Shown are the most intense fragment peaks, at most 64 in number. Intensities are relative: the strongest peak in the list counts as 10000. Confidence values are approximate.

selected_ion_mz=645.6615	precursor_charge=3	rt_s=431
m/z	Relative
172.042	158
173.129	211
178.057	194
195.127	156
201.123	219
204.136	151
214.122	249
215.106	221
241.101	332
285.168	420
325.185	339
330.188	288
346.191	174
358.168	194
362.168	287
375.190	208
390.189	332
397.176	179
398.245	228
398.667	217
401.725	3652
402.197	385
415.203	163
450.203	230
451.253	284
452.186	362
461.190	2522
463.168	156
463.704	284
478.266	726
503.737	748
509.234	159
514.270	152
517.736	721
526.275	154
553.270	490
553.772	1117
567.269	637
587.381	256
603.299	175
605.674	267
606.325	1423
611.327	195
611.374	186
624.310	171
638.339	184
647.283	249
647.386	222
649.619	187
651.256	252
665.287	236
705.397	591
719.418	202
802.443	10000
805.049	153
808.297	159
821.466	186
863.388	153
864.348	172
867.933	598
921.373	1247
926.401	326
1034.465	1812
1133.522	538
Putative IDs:
1. LSFQEFM(ox)IVPVGAPSFK, carrying a sodium ion in place of a proton (+21.982 Da) at an undetermined site, probability 40%
2. anything else, probability 60%
What each peak is: 478.27 is y4, 606.33 is y6, 705.40 is y7, 802.44 is y8, 401.73 is y8²⁺, 451.25 is y9²⁺, 867.93 is y15²⁺, 201.12 is b2, 921.37 is b7, 1034.47 is b8, 1133.52 is b9, 173.13 is a2, 325.19 is int. PVGA

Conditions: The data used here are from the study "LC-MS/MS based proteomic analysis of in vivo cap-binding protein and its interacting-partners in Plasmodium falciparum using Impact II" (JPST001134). The sample was prepared from Plasmodium falciparum 3D7. Sample details: strain: 3D7. The sample was digested using trypsin. The measurements were made on impact II.